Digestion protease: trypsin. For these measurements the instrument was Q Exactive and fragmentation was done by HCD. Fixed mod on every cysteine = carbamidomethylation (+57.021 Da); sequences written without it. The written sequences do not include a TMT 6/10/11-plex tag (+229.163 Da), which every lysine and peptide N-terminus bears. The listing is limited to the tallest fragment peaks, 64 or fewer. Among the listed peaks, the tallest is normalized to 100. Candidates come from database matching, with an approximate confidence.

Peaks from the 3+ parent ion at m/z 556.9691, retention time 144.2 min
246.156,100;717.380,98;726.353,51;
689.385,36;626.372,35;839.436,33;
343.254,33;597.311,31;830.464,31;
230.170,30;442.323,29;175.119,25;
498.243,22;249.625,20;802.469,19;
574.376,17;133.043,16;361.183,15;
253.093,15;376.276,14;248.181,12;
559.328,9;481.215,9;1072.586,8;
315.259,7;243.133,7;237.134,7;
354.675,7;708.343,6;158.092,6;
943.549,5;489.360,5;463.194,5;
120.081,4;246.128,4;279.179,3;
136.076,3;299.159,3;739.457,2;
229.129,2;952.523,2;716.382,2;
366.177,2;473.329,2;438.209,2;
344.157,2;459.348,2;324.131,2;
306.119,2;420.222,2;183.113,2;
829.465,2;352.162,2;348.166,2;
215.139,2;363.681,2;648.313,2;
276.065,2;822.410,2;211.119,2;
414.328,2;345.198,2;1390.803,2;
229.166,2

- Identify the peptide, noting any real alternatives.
  1. LVDCIIEVHDAR (confident, 99%)

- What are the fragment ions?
  133.043: Imm-C(cam), 158.092: y1-NH3, 175.119: y1, 215.139: IE-CO internal, 229.129: y2-NH3, 230.170: tag ion, 237.134: VH internal, 243.133: IE internal, 246.156: y2, 249.625: y4^2, 253.093: HD internal, 276.065: DC internal, 299.159: y5^2, 315.259: a1, 324.131: HDA internal, 343.254: b1, 344.157: y3-NH3, 348.166: EVH-H2O internal, 352.162: VHD internal, 354.675: y6-H2O^2, 361.183: y3, 363.681: y6^2, 366.177: EVH internal, 414.328: a2, 420.222: y7^2, 442.323: b2, 481.215: y4-NH3, 498.243: y4, 597.311: y5, 689.385: a4, 708.343: y6-H2O, 717.380: b4, 726.353: y6, 802.469: a5, 822.410: y7-NH3, 830.464: b5, 839.436: y7, 943.549: b6, 952.523: y8, 1072.586: b7

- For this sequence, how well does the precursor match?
  Referenced to the computed m/z of 556.9695, the error is -0.8 ppm.

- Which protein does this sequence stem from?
  Mitochondrial ribosome-associated GTPase 1 (MTG1, Q9BT17), residues 48 to 59.

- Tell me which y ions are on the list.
  y1, y2, y3, y4, y5, y6, y7 and y8.

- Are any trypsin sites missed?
  None were missed.